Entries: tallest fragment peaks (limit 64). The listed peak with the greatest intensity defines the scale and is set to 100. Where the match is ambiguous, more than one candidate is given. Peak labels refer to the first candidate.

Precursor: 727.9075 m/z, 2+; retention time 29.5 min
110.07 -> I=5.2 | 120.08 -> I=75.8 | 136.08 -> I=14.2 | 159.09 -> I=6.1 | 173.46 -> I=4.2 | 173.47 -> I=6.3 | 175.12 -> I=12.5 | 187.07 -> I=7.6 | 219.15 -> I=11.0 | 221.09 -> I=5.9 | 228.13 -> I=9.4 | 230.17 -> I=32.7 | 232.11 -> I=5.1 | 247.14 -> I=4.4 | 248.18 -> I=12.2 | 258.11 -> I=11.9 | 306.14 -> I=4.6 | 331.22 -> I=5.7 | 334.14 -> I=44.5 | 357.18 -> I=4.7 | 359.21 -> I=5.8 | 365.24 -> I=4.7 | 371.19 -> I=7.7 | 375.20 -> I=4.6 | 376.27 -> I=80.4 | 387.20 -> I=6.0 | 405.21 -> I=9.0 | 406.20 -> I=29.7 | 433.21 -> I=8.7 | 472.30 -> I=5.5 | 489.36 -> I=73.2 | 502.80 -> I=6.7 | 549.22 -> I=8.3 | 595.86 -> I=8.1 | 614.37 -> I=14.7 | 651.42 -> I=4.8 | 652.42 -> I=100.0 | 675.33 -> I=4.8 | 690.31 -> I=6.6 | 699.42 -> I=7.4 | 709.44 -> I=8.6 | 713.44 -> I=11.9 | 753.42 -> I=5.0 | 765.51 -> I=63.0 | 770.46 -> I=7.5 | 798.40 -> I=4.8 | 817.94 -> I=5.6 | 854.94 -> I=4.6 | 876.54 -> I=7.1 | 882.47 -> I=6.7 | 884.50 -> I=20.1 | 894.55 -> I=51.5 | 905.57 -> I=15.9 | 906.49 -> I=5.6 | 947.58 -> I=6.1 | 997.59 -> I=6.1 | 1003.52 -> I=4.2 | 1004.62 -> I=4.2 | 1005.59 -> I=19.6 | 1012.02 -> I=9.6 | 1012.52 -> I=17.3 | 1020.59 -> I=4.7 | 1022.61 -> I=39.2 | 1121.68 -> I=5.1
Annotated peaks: 376.27 y1 +K(tmt), 489.36 y2 +L, 652.42 y3 +Y, 765.51 y4 +L, 894.55 y5 +E, 1022.61 y6 +Q, 1121.68 y7 +V, 187.07 b2 +AD, 334.14 b3 +F, 433.21 b4 +V, 690.31 b6 +QE, 876.54 y5-H2O, 1005.59 y6-NH3, 502.80 y6-H2O^2+, 306.14 a3, 405.21 a4, 219.15 int FV-CO, 228.13 int VQ, 247.14 int FV, 258.11 int QE, 357.18 int VQE, 371.19 int QEL, 375.20 int FVQ, 406.20 int ELY, 120.08 F immonium, 136.08 Y immonium, 230.17 whole tag
Match: ADFVQELYLK(tmt)
ID confidence: 99%
Other possibilities: none in contention
PTMs: a TMT 6/10/11-plex tag on K10
Molecular formula: C66[13C]4H108N13[15N]O19
Calculated monoisotopic mass: 1453.8020 Da
Share of listed intensity explained: 72%
Source protein: Putative carbohydrate binding protein (CTHT_0054770, G0SBU0)
Location: 501-510
Taxon: Chaetomium thermophilum

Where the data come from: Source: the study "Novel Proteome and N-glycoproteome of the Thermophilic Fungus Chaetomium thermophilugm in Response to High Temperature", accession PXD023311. The sample comes from Thermochaetoides thermophila. Experimental condition: strain: CGMCC 3.17990; material: mycelium; medium: CCM medium; time: 3 days growth; temperature: 30, 50 and 55 °C mixed in one TMT set; fraction: 13. Digestion of the proteins employed trypsin. Mass spectrometer Q Exactive Plus, fragmentation HCD.